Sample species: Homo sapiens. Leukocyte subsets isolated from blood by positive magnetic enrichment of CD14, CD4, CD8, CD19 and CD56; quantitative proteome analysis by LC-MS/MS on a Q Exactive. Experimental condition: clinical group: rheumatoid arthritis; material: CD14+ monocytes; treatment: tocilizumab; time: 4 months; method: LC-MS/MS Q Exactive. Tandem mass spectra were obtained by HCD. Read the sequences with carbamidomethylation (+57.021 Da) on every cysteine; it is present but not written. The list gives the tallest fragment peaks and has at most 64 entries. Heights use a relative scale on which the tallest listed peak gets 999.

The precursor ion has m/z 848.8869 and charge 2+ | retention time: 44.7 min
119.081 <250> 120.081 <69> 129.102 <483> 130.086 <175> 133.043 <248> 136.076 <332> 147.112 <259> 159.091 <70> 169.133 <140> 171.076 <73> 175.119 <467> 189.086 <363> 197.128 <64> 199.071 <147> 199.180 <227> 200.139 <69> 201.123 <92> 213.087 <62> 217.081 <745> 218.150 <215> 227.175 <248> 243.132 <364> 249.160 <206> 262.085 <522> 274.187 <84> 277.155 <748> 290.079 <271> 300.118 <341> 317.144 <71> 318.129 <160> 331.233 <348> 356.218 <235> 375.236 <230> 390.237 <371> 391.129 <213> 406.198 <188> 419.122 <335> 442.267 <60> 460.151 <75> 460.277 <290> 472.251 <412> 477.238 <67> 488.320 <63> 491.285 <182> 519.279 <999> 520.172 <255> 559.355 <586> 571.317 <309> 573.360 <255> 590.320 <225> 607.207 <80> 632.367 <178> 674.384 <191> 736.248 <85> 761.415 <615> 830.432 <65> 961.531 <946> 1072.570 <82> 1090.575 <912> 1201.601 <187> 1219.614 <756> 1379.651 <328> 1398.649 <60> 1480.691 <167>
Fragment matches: y1+ at 175.119; y2+ at 274.187; y3+ at 375.236; y4+ at 488.320; y5+ at 559.355; y6+ at 674.384; y7+ at 761.415; y9+ at 961.531; y10+ at 1090.575; y11+ at 1219.614; y12+ at 1379.651; y13+ at 1480.691; b2+ at 217.081; b3+ at 318.129; b5+ at 607.207; b6+ at 736.248; y8-H2O+ at 830.432; y10-H2O+ at 1072.570; y11-H2O+ at 1201.601; b2-H2O+ at 199.071; b3-H2O+ at 300.118; b4-H2O+ at 460.151; a2+ at 189.086; IS internal at 201.123; EI internal at 243.132; TC internal at 262.085; CE internal at 290.079; ETC internal at 391.129; CEE internal at 419.122; ETCE internal at 520.172; imm(C(cam)) at 133.043
Proposed peptide: SETCEEISSDALTVR (prob. 0.99)
Elemental formula: C67H113N19O30S; Bonds covered: 12 of 14; From protein: Vacuolar protein sorting-associated protein 41 homolog (VPS41, P49754); Protein positions: 311-325